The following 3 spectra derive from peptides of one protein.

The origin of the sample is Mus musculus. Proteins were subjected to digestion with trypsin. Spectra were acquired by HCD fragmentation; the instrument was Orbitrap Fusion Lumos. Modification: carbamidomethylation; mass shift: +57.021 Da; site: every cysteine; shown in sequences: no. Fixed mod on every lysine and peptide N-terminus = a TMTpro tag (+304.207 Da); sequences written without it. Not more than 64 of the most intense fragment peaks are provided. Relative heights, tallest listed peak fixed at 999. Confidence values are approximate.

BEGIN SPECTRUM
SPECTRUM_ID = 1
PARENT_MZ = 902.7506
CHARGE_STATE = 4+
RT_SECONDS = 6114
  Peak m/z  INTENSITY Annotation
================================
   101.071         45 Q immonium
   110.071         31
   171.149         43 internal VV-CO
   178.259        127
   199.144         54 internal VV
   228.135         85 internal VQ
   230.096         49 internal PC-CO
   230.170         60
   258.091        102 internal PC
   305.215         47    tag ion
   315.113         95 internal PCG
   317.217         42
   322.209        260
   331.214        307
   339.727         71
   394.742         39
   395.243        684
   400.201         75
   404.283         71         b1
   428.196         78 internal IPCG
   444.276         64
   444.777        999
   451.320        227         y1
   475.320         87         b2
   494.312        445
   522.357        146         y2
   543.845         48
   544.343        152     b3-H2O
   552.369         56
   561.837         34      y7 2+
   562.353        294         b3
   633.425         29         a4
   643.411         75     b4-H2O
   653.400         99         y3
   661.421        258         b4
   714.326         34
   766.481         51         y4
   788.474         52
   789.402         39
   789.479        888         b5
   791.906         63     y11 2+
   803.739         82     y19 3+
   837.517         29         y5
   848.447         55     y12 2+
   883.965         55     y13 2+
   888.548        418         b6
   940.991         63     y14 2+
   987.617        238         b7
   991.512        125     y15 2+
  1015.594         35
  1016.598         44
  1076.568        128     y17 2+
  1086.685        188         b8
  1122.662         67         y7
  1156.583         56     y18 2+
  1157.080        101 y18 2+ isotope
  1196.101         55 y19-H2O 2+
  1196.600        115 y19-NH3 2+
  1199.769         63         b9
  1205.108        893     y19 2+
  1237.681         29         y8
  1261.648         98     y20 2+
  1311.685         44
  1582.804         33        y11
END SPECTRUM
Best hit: VASVQVVVIPCGITNALSEEDREALMAK
Assignment confidence: 99%

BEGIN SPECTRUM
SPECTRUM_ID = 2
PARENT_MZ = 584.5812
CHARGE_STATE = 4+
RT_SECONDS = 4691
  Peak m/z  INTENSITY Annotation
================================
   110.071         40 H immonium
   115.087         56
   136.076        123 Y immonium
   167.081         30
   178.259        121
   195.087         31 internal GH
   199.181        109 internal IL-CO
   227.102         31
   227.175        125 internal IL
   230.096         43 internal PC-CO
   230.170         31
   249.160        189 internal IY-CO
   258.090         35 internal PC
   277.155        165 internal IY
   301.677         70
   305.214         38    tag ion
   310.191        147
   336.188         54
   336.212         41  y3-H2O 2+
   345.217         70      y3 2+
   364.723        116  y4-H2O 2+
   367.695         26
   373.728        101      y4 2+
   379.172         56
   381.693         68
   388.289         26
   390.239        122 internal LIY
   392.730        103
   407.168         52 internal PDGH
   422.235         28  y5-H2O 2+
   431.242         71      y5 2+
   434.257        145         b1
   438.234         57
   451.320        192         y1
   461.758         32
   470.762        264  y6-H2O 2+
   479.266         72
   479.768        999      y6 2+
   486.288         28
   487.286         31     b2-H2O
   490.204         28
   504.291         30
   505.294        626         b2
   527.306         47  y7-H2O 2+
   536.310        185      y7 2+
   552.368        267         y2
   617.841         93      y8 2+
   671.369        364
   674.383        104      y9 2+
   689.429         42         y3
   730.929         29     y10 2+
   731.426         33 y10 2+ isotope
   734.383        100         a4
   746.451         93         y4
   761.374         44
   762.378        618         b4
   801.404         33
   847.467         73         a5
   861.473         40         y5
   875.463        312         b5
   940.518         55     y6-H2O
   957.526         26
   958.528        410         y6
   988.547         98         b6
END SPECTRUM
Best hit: EAPCILIYIPDGHTK
Assignment confidence: 99%

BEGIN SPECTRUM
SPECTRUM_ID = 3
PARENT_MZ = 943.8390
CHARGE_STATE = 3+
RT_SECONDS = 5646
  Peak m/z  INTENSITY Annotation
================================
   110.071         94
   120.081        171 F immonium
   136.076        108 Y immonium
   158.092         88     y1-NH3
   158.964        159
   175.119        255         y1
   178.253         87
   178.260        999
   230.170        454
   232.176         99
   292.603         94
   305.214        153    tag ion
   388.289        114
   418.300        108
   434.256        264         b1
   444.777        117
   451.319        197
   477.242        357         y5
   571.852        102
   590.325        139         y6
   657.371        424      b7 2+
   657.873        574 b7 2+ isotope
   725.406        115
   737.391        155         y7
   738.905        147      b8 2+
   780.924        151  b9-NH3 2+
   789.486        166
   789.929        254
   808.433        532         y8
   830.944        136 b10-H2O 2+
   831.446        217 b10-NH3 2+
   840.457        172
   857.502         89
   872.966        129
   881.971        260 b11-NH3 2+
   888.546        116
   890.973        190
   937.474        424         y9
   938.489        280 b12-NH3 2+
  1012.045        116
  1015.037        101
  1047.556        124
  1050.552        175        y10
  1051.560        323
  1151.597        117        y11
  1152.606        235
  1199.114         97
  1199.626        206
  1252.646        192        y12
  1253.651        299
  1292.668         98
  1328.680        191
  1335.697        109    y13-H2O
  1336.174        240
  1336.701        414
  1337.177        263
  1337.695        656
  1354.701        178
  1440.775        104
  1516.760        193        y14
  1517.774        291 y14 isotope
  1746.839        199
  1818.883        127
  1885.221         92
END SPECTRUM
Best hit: EKFAGGDYTTTIEAFISASGR
Assignment confidence: 99%

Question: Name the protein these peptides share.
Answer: Bifunctional glutamate/proline--tRNA ligase (Eprs1, Q8CGC7).